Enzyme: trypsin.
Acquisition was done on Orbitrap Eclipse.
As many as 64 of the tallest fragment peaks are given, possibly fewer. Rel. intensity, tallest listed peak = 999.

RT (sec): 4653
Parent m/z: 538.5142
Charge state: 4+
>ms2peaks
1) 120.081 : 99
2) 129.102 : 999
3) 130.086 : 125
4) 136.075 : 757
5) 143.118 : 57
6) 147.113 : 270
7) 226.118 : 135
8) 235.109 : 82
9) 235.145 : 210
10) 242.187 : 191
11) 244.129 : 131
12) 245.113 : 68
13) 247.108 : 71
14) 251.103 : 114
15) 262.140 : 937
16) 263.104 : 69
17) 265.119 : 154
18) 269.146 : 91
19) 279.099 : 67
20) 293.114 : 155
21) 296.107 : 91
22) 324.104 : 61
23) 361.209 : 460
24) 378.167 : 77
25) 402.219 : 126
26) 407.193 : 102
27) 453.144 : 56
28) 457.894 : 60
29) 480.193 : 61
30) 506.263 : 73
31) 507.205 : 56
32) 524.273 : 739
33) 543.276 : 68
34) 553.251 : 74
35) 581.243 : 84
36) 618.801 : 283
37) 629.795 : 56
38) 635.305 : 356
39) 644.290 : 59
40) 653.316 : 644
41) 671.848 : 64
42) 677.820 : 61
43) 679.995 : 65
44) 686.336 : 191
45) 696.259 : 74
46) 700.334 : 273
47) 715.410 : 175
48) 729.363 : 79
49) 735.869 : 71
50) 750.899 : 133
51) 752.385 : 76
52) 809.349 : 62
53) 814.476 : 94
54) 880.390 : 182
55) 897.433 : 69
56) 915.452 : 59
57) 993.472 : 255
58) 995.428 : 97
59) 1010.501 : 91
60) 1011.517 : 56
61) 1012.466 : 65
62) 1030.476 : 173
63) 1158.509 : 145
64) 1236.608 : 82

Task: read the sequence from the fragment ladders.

Charge 4+ and m/z 538.5142 put the neutral mass of the precursor at 2150.028 Da.

The y series is read from the C-terminus and starts from water plus a proton (19.018):
y1 147.113: +128.095 = K
y2 262.140: +115.027 = D
y3 361.209: +99.069 = V
y4 524.273: +163.064 = Y
y5 653.316: +129.043 = E
y6 752.385: +99.069 = V
y7 915.452: +163.067 = Y
y8 1030.476: +115.024 = D
What is left from the last y ion to MH+: 1120.56 = an unresolved gap

We read the b series from the N-terminus, starting from a proton (1.007):
b2 242.187: +241.180 = perhaps K + L/I (order unknown)
b3 402.219: +160.032 = C(+57.02)
b(n) 809.349: +407.130 = an unresolved gap
b(n) 880.390: +71.041 = A
b(n) 993.472: +113.082 = L/I

b 993.472 plus y 1030.476 differs from the neutral mass plus two protons by 128.09 = K

Result: <gap 241.180>C[+57.0215]<gap 407.130>ALKDYVEYVDK, incomplete where a mass is shown. Any L could be I.

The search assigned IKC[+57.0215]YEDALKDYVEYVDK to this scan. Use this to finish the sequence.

- IK: calculated 241.179, observed 241.180
- YED: calculated 407.133, observed 407.130
Peptide mass: 2150.024 Da (calculated).

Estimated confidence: firm
Peak identities:
129.102	y1-H2O
130.086	y1-NH3
136.075	Y immonium
147.113	y1
242.187	b2
244.129	y2-H2O
245.113	y2-NH3
251.103	internal-DY-CO
262.140	y2
265.119	internal-YE-CO
279.099	internal-DY
293.114	internal-YE
296.107	internal-C[+57.0215]Y-CO
324.104	internal-C[+57.0215]Y
361.209	y3
378.167	internal-DYV
402.219	b3
407.193	internal-KDY
453.144	internal-C[+57.0215]YE
506.263	y4-H2O
524.273	y4
581.243	internal-KC[+57.0215]YE
618.801	b10++
635.305	y5-H2O
653.316	y5
671.848	y11++
679.995	y16+++
700.334	b11++
729.363	y12++
752.385	y6
809.349	b6
880.390	b7
897.433	y7-H2O
915.452	y7
993.472	b8
1012.466	y8-H2O
1030.476	y8